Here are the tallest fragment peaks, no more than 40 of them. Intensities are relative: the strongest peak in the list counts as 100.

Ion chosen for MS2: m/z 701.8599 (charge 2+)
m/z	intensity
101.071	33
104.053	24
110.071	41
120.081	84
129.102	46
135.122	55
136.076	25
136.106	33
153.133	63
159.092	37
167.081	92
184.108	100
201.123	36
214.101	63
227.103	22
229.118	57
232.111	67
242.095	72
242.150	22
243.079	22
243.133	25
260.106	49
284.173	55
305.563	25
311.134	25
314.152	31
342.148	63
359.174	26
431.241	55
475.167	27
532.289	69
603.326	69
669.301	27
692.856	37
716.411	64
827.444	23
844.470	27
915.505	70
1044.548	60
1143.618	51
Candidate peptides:
#1 QMVEAQLATFMK[Label:13C(6)], probability 99%
Modified residues: a heavy SILAC label on K12; Formula: C55[13C]6H101N15O18S2; Precursor error: -2.8 ppm; Matched intensity: 70%; Bond coverage: 10 of 11; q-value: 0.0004; Protein match: Protein S100-A9 (S100a9, P31725); Location: 40-51
Fragment assignments: 101.071 [a1], 104.053 [imm. M], 120.081 [imm. F], 135.122 [y1-H2O], 136.106 [y1-NH3], 153.133 [y1], 201.123 [internal VE-CO], 229.118 [internal VE], 232.111 [a2], 242.095 [b2-H2O], 242.150 [internal QL], 243.079 [b2-NH3], 260.106 [b2], 284.173 [y2], 342.148 [b3-NH3], 359.174 [b3], 431.241 [y3], 532.289 [y4], 603.326 [y5], 669.301 [b6-H2O], 692.856 [precursor-H2O++], 716.411 [y6], 827.444 [y7-NH3], 844.470 [y7], 915.505 [y8], 1044.548 [y9], 1143.618 [y10]

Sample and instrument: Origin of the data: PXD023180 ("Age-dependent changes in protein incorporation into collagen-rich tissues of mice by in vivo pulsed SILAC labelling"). Biological source: Mus musculus. Enzymatic digestion was performed using trypsin. Fragmentation used: HCD.